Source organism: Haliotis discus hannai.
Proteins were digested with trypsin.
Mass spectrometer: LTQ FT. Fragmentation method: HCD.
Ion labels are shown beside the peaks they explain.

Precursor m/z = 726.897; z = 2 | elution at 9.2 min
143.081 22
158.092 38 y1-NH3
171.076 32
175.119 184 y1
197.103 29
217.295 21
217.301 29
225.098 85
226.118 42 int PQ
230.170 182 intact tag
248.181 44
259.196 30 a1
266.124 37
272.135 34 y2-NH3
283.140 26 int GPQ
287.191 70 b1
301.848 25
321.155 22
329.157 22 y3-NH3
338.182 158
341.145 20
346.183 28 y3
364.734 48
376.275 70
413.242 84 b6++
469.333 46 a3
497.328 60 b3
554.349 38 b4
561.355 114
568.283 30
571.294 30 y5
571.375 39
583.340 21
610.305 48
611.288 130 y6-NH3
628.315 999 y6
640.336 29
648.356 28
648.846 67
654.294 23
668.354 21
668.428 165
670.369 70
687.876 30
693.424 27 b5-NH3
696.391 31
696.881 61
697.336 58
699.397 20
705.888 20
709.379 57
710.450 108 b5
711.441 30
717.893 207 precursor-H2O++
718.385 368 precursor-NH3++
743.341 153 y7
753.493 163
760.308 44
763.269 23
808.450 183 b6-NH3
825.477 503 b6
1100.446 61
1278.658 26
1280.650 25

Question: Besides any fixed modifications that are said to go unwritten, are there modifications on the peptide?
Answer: Yes; a TMT 6/10/11-plex tag on the N-terminus and deamidation on N6.

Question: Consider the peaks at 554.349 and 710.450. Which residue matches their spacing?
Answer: Observed difference: 156.101. Matching residue: arginine (R). Residue mass: 156.101.

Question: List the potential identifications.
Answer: [TMT6plex]-GPIGRN[Deamidated]GPQGNR
Chance of being right: 0.99